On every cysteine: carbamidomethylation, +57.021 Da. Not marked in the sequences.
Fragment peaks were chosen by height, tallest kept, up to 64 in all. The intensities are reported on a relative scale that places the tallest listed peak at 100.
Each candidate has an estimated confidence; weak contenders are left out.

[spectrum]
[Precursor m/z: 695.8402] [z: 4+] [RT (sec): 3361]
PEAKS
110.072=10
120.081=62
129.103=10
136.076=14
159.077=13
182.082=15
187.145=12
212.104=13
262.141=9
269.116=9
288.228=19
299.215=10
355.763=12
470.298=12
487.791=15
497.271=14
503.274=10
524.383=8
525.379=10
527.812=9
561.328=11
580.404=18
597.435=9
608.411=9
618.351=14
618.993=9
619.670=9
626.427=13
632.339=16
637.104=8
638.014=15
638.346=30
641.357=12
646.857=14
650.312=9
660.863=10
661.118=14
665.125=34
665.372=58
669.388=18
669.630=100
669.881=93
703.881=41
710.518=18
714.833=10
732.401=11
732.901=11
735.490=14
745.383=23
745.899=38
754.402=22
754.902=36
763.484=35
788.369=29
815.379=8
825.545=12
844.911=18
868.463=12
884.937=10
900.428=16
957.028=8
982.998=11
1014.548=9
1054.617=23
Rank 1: GTTGTQASFLQLFEGDDH(+15.99)KVEQLDK
Probability: 0.35
Measured neutral mass: 2779.332 Da
Fragment annotation:
m/z 110.072: Imm-H
m/z 120.081: Imm-F
m/z 129.103: y1-H2O+
m/z 159.077: b2+
m/z 262.141: y2+
m/z 503.274: y4+
m/z 650.312: y11++
m/z 714.833: y12++
m/z 788.369: y13++
m/z 844.911: y14++
m/z 900.428: y15-NH3++

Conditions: Derived from Homo sapiens. Digestion was done with trypsin. Fragmentation: HCD; instrument: Q Exactive.